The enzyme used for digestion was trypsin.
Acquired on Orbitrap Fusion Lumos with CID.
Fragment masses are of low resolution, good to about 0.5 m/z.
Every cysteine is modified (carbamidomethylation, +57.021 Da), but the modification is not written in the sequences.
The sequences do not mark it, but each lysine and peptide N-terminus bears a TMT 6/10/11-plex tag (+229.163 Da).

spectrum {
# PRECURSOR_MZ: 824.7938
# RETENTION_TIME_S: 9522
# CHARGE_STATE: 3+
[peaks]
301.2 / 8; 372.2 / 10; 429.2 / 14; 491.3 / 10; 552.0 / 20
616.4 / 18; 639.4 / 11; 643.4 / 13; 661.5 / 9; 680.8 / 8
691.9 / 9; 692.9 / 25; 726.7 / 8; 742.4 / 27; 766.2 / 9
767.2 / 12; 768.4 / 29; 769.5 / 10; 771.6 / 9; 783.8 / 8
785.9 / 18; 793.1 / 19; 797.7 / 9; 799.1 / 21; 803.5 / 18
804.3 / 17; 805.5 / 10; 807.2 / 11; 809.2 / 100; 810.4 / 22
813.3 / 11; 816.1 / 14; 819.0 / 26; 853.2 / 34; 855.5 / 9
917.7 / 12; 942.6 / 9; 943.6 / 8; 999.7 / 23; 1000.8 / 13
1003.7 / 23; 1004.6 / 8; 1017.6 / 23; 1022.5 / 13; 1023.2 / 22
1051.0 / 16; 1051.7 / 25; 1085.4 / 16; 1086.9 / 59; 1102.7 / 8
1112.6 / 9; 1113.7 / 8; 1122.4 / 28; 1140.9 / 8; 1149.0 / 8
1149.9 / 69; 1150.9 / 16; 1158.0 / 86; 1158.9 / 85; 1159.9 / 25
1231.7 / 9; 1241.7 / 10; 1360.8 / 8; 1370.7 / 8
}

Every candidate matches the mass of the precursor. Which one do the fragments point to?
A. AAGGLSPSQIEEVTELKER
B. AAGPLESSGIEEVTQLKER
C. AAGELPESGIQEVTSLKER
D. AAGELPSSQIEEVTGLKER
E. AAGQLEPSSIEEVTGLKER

B

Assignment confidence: 99%
Ions assigned: 301.2 (b1), 372.2 (b2), 429.2 (b3), 552.0 (y7++), 616.4 (y8++), 639.4 (b5), 643.4 (y3-H2O), 661.5 (y3), 680.8 (y9++), 766.2 (y11++), 768.4 (b6), 769.5 (b6 13C), 785.9 (b14++), 809.2 (y12++), 819.0 (p-H2O+++), 853.2 (y13++), 855.5 (b7), 917.7 (y14++), 942.6 (b8), 999.7 (b9), 1000.8 (b9 13C), 1003.7 (y6), 1004.6 (y6 13C), 1022.5 (y16++), 1051.0 (y17++), 1085.4 (b17++), 1086.9 (y18++), 1102.7 (y7), 1112.6 (b10), 1113.7 (b10 13C), 1140.9 (b18-H2O++), 1149.9 (b18++), 1231.7 (y8), 1241.7 (b11), 1360.8 (y9), 1370.7 (b12)